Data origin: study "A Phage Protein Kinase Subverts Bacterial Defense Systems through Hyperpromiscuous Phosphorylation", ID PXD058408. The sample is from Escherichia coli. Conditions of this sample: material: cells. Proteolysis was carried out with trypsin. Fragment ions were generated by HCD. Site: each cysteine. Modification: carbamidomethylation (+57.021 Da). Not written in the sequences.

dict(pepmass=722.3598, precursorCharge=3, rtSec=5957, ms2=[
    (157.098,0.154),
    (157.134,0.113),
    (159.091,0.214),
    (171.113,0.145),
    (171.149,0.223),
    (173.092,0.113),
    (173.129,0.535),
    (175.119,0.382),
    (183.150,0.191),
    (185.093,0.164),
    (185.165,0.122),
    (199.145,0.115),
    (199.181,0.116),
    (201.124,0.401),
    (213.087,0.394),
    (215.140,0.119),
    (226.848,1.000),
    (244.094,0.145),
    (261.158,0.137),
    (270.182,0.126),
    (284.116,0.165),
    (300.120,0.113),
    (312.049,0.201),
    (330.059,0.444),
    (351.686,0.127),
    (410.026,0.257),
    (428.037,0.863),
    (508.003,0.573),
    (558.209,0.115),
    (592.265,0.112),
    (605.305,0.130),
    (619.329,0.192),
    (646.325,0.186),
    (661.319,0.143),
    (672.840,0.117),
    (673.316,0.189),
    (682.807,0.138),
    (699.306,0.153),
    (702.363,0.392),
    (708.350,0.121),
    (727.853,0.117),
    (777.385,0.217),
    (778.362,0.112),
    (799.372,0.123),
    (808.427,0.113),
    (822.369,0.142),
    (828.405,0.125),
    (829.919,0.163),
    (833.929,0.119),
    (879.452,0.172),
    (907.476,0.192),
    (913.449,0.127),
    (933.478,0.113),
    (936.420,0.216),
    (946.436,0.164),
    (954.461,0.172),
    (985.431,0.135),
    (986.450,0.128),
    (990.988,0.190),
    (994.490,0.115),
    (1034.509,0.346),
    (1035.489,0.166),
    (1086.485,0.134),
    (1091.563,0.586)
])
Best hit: PSDEELAGFKPDFIVMNGAK
Assignment confidence: fair, 70%
Neutral mass: 2164.058 Da
Peak labels: 1091.563 [y10], 201.124 [y2-NH3], 1034.509 [y19^2], 619.329 [y6], 990.988 [y18^2], 185.093 [b2], 157.098 [a2], 994.490 [y9], 558.209 [b5], 300.120 [b3], 933.478 [y17^2]